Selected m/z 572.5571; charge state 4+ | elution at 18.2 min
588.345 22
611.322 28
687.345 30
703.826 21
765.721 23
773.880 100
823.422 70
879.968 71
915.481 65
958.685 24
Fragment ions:
  588.345 y6
  773.880 y15++
  823.422 y16++
  879.968 y17++
  915.481 y18++
Possible peptides:
- TKDIALVSSHSAVM(ox)DKSTVGPK (60%)

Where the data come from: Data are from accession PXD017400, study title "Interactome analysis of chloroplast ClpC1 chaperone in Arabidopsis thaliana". The biological source of the sample is Arabidopsis thaliana. Conditions of this sample: material: rosette leaf, StrepTactin affinity eluate. Digestion protease: trypsin. MS/MS acquired on Q Exactive.